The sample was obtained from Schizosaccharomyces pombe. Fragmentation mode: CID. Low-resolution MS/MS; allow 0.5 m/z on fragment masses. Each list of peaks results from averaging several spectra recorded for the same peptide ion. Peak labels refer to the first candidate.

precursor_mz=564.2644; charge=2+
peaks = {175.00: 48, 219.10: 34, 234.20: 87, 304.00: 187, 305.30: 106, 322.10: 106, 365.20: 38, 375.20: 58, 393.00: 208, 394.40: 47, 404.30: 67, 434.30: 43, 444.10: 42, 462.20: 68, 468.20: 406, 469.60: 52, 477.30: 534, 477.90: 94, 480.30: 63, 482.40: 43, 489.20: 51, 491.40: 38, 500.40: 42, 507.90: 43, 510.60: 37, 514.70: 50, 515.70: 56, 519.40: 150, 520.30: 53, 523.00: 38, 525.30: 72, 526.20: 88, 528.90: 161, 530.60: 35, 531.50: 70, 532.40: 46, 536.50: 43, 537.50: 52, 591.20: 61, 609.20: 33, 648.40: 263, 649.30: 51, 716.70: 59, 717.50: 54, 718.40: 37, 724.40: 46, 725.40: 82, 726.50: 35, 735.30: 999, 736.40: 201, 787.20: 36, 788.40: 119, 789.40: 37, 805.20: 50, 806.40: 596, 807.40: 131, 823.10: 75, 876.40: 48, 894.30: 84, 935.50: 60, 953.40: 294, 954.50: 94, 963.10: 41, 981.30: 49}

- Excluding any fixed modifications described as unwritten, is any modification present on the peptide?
  No, nothing to report.

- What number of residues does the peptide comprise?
  11 residues.

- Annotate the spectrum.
  y2: 234.20
y3: 305.30
y4: 404.30
y5: 519.40
y6: 648.40
y7: 735.30
y8: 806.40
y9: 953.40
y9++: 477.30
b2: 175.00
b3: 322.10
b4: 393.00
b5: 480.30
b6: 609.20
b7: 724.40
b9: 894.30
b10: 981.30
y8-H2O: 788.40
y9-H2O: 935.50
y9-H2O++: 468.20
b3-H2O: 304.00
b4-H2O: 375.20
b5-H2O: 462.20
b6-H2O: 591.20
b8-H2O: 805.20
b9-H2O: 876.40
a4: 365.20
y5 isotope: 520.30
y6 isotope: 649.30
y7 isotope: 736.40
y8 isotope: 807.40
y9 isotope: 954.50

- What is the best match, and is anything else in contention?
  SSFASEDVASK - 0.99

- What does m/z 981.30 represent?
  Ion b10 is the peak at m/z 981.30: the first 10 residues (SSFASEDVAS), charge 1+.

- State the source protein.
  Ran-specific GTPase-activating protein 1 (sbp1, Q09717), residues 19 to 29.